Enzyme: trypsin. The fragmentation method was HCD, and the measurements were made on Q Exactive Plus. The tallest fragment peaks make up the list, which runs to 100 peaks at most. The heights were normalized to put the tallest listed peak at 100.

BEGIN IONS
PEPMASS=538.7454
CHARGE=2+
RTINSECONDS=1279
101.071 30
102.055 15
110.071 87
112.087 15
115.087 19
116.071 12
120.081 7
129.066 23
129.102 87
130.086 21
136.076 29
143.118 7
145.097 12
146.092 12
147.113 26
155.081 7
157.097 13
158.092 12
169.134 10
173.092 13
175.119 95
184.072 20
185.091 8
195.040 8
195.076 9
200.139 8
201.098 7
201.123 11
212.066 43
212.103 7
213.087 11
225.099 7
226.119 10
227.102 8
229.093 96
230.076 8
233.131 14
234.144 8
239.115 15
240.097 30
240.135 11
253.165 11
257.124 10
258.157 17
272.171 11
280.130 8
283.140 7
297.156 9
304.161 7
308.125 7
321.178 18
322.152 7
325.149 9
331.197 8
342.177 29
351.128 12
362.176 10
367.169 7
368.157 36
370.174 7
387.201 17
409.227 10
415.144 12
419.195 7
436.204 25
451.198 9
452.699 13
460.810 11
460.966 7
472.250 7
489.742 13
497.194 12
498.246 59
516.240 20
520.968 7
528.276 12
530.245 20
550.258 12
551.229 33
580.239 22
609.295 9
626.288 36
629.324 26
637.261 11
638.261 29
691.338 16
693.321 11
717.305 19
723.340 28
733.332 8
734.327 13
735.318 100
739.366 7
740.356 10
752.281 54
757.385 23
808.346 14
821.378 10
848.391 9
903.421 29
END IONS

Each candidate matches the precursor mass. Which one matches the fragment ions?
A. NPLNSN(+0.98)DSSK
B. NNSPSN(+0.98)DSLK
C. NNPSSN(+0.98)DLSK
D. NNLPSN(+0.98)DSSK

Result: D, NNLPSN(+0.98)DSSK.

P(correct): 99%
Interpreted peaks: 147.113 [y1], 234.144 [y2], 321.178 [y3], 436.204 [y4], 551.229 [y5], 638.261 [y6], 735.318 [y7], 368.157 [y7^2], 848.391 [y8], 229.093 [b2], 342.177 [b3], 129.102 [y1-H2O], 130.086 [y1-NH3], 717.305 [y7-H2O], 212.066 [b2-NH3], 325.149 [b3-NH3], 201.098 [a2], 415.144 [internal PSN(+0.98)D]